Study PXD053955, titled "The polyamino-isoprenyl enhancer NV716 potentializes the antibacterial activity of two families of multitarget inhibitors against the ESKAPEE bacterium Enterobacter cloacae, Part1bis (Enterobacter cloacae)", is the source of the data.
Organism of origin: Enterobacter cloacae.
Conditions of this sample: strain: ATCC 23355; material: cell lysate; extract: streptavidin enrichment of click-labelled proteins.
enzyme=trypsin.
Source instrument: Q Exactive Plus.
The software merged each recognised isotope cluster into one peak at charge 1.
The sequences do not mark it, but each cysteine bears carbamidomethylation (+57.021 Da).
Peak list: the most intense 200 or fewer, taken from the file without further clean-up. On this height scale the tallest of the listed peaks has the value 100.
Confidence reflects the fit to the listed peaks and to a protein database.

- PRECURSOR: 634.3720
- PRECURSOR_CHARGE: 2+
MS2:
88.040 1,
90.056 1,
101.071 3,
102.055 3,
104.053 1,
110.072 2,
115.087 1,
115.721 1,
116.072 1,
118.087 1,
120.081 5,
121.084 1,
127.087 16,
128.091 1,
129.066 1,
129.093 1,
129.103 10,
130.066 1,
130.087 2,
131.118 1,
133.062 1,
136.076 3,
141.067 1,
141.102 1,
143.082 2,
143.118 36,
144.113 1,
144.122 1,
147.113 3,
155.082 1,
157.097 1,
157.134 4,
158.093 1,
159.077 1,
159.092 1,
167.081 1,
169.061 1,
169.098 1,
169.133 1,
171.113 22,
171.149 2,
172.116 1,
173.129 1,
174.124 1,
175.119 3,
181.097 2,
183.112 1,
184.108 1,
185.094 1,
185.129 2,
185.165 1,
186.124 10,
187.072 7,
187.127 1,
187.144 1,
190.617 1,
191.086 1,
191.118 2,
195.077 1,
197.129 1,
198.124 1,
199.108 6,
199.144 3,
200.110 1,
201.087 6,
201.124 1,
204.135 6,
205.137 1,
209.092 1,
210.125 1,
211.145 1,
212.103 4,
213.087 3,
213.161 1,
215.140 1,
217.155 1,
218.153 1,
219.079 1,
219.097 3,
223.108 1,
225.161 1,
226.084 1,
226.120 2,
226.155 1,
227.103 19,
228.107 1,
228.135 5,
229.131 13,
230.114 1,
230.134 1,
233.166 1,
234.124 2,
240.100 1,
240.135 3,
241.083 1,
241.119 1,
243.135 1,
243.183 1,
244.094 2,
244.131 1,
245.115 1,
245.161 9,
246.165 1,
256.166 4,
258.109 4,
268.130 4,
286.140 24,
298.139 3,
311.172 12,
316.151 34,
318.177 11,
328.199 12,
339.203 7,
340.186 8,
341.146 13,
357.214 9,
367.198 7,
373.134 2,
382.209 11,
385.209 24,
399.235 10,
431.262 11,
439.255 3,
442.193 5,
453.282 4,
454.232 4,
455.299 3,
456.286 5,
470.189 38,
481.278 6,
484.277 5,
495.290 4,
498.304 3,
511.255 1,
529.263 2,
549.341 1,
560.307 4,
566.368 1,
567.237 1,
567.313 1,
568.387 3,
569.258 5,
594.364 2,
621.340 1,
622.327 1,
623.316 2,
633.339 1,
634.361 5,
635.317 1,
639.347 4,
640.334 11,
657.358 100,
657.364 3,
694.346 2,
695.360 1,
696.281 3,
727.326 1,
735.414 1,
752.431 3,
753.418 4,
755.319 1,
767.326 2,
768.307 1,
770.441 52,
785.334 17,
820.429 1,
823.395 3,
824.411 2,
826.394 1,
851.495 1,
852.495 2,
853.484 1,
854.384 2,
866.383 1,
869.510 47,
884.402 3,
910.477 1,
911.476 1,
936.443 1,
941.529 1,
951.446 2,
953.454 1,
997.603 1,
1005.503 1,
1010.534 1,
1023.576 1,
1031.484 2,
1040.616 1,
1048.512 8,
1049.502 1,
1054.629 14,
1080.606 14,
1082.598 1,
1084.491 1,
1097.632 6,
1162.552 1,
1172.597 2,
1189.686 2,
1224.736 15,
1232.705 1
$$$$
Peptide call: AVGK[Carbamyl]VLPELNGK
Conf.: fairly high
Runners-up: nothing close
Mods: carbamylation on K4
Calculated monoisotopic mass: 1266.7296 Da
Precursor error: -0.1 ppm
Bond coverage: 10 of 11
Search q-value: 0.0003
Explained peaks: 102.055 is E immonium | 129.103 is y_1-H2O | 130.087 is y_1-NH3 | 143.118 is a_2 | 144.122 is a_2 iso1 | 147.113 is y_1 | 157.097 is int(VG) | 171.113 is b_2 | 172.116 is b_2 iso1 | 185.165 is int(VL-CO) | 186.124 is y_2-H2O | 187.127 is y_2-H2O iso1 | 199.108 is int(PE-CO) | 200.110 is int(PE-CO) iso1 | 204.135 is y_2 | 205.137 is y_2 iso1 | 209.092 is int(PE-H2O) | 210.125 is b_3-H2O | 211.145 is int(LP) | 213.161 is int(VL) | 215.140 is int(EL-CO) | 227.103 is int(PE) | 228.107 is int(PE) iso1 | 228.135 is b_3 | 229.131 is int(GK[Carbamyl]) | 230.134 is int(GK[Carbamyl]) iso1 | 243.135 is int(EL) | 318.177 is y_3 | 328.199 is int(VGK[Carbamyl]) | 340.186 is int(LPE) | 382.209 is b_4-NH3 | 399.235 is b_4 | 431.262 is y_4 | 439.255 is int(VLPE) | 454.232 is int(PELN) | 481.278 is b_5-NH3 | 498.304 is b_5 | 511.255 is int(PELNG) | 560.307 is y_5 | 594.364 is b_6-NH3 | 639.347 is y_6-H2O | 640.334 is y_6-NH3 | 657.358 is y_6 | 752.431 is y_7-H2O | 753.418 is y_7-NH3 | 770.441 is y_7 | 851.495 is y_8-H2O | 869.510 is y_8 | 1023.576 is y_9-NH3 | 1040.616 is y_9 | 1080.606 is y_10-NH3 | 1097.632 is y_10